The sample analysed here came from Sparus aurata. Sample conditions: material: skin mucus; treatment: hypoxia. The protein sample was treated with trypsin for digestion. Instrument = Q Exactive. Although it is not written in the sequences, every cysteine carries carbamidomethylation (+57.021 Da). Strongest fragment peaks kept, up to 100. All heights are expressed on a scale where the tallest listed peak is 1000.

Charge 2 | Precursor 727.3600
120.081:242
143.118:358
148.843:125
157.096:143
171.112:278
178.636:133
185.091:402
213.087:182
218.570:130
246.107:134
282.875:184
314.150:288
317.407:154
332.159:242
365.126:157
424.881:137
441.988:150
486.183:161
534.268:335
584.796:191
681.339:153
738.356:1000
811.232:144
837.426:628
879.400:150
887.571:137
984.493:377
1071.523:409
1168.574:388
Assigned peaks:
mz,ion
534.27,y4
681.34,y5
738.36,y6
837.43,y7
984.49,y8
1071.52,y9
1168.57,y10
584.80,y10^2
171.11,b2
143.12,a2
157.10,internal VG
185.09,internal PS
213.09,internal DP
314.15,internal PSF-H2O
332.16,internal PSF
365.13,internal GFC
120.08,F immonium
Peptide: VADPSFVGFCVQK, probability 99%
Formula: C66H100N16O19S; Calculated mass: 1452.7071 Da; Mass error: -1.2 ppm; Explained intensity: 77%; From protein: UDP-N-acetylhexosamine pyrophosphorylase (UAP1, A0A671W0J6); Protein positions: 260-272; Organism: Sparus aurata; Stretches of unproven order: V1-A2, C10-K13